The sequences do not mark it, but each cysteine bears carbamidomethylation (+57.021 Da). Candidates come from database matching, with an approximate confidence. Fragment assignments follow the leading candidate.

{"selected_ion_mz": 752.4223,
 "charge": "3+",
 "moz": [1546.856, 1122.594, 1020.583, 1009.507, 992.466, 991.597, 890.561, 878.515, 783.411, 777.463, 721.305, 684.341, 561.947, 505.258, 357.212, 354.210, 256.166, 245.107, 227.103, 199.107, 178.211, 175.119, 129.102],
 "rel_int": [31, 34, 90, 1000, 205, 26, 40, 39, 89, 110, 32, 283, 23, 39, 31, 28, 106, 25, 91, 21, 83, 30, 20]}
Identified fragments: y1+ +R at 175.119, y6+ at 684.341, y7+ +V at 783.411, y9+ +PE at 1009.507, y9++ at 505.258, y10+ +L at 1122.594, b2+ +(+43.01)-VL at 256.166, b3+ +T at 357.212, b9+ at 1020.583, b14-H2O++ at 777.463, internal TP at 199.107, internal PE at 227.103
Peptide call: (+43.01)-VLTPQKPVNLLPEVPSHTSR
Confidence: low
Precursor neutral mass: 2254.245 Da

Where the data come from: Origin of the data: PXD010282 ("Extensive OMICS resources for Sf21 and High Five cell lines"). The study's record names Spodoptera frugiperda and Trichoplusia ni. Sample details: strain: High Five; material: cells; extract: tryptic peptides, high pH reversed-phase prefractionated; method: MaxQuant Andromeda peak list, HCD FTMS. The enzyme used for digestion was trypsin. These are deconvoluted peaks, so an ion of higher charge, the precursor included, can appear at its 1+ m/z.